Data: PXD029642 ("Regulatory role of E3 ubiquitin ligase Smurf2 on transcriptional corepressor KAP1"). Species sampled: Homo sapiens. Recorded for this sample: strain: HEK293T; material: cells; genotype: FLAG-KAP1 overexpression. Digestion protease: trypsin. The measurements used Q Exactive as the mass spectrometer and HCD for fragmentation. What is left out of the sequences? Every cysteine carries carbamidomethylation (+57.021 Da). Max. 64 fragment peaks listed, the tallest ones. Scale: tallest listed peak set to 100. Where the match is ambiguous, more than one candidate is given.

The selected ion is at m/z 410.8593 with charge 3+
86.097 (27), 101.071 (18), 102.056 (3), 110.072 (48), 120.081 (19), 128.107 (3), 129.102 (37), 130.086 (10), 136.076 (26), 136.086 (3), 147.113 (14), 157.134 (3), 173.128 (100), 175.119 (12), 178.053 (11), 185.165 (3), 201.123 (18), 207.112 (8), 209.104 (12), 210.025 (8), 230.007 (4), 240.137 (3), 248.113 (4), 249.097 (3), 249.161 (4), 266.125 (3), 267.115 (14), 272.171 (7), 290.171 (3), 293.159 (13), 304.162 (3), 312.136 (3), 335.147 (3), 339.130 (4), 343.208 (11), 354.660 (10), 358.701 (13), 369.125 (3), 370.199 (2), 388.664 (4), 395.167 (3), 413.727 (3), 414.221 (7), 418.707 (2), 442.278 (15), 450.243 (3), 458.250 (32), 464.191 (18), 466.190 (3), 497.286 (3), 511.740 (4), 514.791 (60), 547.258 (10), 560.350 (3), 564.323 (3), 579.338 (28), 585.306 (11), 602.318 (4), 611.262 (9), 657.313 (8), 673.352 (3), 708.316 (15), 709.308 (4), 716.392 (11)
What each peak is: 102.056 E immonium; 110.072 H immonium; 120.081 F immonium; 175.119 y1; 209.104 b2; 248.113 b3-H2O; 266.125 b3; 335.147 y2; 354.660 y5^2; 395.167 b4; 418.707 y6^2; 464.191 y3; 511.740 y8^2; 547.258 y9^2; 611.262 y4; 708.316 y5
Leading candidate: HAGEKPFECR (prob. 99%)
Chemical formula: C52H79N17O16S; Calculated mass: 1229.5611 Da; Precursor error: -4.1 ppm; Share of listed intensity explained: 23%; Backbone bonds with an ion: 9 of 9; Source protein: Zinc finger protein 8 (ZNF8, P17098); Position in protein: 419-428; Organism: Homo sapiens; Measured neutral mass: 1229.556 Da; Stretches of unproven order: none